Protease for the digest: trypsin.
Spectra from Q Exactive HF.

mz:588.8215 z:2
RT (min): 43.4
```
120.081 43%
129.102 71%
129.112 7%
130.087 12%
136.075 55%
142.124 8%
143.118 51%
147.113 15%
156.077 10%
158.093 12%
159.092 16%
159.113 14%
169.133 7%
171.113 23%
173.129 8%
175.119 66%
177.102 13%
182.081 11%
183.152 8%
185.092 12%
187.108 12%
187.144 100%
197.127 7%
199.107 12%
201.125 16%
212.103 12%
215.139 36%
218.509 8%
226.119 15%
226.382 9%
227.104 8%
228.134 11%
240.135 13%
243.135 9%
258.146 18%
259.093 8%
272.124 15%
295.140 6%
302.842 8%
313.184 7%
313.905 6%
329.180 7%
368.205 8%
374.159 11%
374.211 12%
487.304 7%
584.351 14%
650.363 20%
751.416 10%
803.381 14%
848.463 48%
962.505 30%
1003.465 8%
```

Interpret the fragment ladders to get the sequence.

Precursor (2+) at m/z 588.8215: neutral mass 1175.628 Da.

y ions in order from the C-terminus, measured from water plus a proton (19.018):
y1 175.119: +156.101 = R
y3 374.211: +199.092 = perhaps A + Q (order unknown)
y4 487.304: +113.093 = L/I
y5 650.363: +163.059 = Y
y6 751.416: +101.053 = T
y7 848.463: +97.047 = P
y8 962.505: +114.042 = N
Between the last y ion and the whole peptide (MH+): 214.13 = perhaps L/I + T (order unknown)

The b ladder begins at 1.007 (a proton) and is read from the N-terminus:
b2 215.139: +214.132 = perhaps L/I + T (order unknown)
b3 329.180: +114.041 = N

Putting the steps together: [214.132 Da]NPTYL[199.092 Da]R. This is not a full sequence. Read L as L or I.

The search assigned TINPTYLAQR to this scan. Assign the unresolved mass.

TI accounts for the 214.132 gap (calc. 214.132).
AQ accounts for the 199.092 gap (calc. 199.096).
Its calculated mass is 1175.630 Da, and the precursor gives 1175.628.

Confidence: 99%
Fragment matches:
m/z 129.112: R immonium
m/z 136.075: Y immonium
m/z 158.093: y1-NH3
m/z 171.113: internal PT-CO
m/z 175.119: y1
m/z 187.144: a2
m/z 197.127: b2-H2O
m/z 199.107: internal PT
m/z 212.103: internal NP
m/z 215.139: b2
m/z 228.134: internal IN
m/z 329.180: b3
m/z 374.211: y3
m/z 487.304: y4
m/z 650.363: y5
m/z 751.416: y6
m/z 848.463: y7
m/z 962.505: y8